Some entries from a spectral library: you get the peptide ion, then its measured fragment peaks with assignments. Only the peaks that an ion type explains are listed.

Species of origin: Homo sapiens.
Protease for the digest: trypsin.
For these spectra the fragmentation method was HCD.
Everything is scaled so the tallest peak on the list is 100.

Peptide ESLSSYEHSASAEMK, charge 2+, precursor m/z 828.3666
102.055	24	a1
104.053	25	M immonium
110.071	28	H immonium
129.102	55	y1-18
130.086	34	y1-17
136.076	16	Y immonium
147.113	80	y1
159.076	14	internal SA
173.128	17	internal SL-28
183.113	11	internal SL-18
189.087	29	a2
199.071	46	b2-18
201.123	23	internal SL
217.082	52	b2
267.109	19	internal EH
278.153	100	y2
288.119	13	internal SAE
312.155	44	b3-18
330.165	13	b3
389.184	18	y3-18
399.187	26	b4-18
407.194	12	y3
430.700	11	y8(2+)
478.233	11	y4
565.265	26	y5
636.302	30	y6
663.783	29	y12(2+)
720.326	11	y13(2+)
723.333	62	y7
860.393	63	y8
989.435	33	y9
1002.417	11	b9-18
1020.426	12	b9
1073.450	14	b10-18
1152.497	34	y10
1239.530	34	y11
1326.560	45	y12
1360.571	13	b13-18
1378.574	18	b13
Assignment confidence: 0.99

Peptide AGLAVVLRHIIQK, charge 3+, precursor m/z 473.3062
129.066	32	b2
129.103	46	y1-18
130.086	19	y1-17
147.113	36	y1
242.151	100	b3
257.161	51	y2-18
258.145	74	y2-17
270.182	7	internal AVV
275.172	43	y2
285.194	17	a4
313.188	20	b4
341.220	6	internal GLAV
388.256	38	y3
468.331	6	internal VVLR
501.339	6	y4
503.830	23	y8(2+)
515.831	7	b10(2+)
553.364	37	y9(2+)
588.882	48	y10(2+)
589.388	51	y10(2+) iso1
638.403	16	y5
645.425	8	y11(2+)
673.934	19	y12(2+)
674.439	30	y12(2+) iso1
794.502	14	y6
907.593	34	y7
1006.652	32	y8
1030.663	14	b10
Assignment confidence: 0.99